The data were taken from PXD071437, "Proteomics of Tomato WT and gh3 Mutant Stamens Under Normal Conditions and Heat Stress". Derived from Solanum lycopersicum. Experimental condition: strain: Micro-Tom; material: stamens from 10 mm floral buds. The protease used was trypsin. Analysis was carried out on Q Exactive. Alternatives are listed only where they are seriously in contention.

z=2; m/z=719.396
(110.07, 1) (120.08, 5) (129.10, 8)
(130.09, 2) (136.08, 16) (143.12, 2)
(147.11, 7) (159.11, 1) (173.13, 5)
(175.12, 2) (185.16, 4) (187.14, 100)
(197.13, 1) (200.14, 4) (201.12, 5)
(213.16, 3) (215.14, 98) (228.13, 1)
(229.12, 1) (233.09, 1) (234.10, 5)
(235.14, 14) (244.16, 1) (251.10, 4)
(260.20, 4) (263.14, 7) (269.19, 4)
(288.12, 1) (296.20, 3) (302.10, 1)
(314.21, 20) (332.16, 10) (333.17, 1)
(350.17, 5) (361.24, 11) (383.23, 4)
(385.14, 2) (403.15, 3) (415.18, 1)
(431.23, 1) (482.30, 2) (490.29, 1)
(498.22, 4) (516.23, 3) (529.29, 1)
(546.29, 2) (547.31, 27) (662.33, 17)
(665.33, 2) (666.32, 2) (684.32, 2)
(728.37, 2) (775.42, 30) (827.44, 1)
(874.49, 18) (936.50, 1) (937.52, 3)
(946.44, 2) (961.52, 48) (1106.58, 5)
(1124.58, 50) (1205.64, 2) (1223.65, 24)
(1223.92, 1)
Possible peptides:
1) TLVYSVIDGETLK, very strong
Mods: none
Elemental formula: C65H108N14O22
Bond coverage: 11 of 12
From protein: Bet v I/Major latex protein domain-containing protein (LOC101259244, A0A3Q7GDF2)
Protein positions: 84-96
Precursor neutral mass: 1436.777 Da
Fragment ions:
m/z 147.11: y1+
m/z 260.20: y2+
m/z 361.24: y3+
m/z 490.29: y4+
m/z 547.31: y5+
m/z 662.33: y6+
m/z 775.42: y7+
m/z 874.49: y8+
m/z 961.52: y9+
m/z 1124.58: y10+
m/z 1223.65: y11+
m/z 215.14: b2+
m/z 314.21: b3+
m/z 129.10: y1-H2O+
m/z 130.09: y1-NH3+
m/z 1106.58: y10-H2O+
m/z 1205.64: y11-H2O+
m/z 197.13: b2-H2O+
m/z 296.20: b3-H2O+
m/z 546.29: b5-H2O+
m/z 187.14: a2+
m/z 185.16: internal LV-CO
m/z 201.12: internal ID-CO
m/z 213.16: internal LV
m/z 229.12: internal ID
m/z 233.09: internal YS-H2O
m/z 235.14: internal VY-CO
m/z 251.10: internal YS
m/z 263.14: internal VY
m/z 288.12: internal GET
m/z 302.10: internal DGE
m/z 332.16: internal VYS-H2O
m/z 350.17: internal VYS
m/z 403.15: internal DGET
m/z 415.18: internal IDGE
m/z 136.08: imm. Y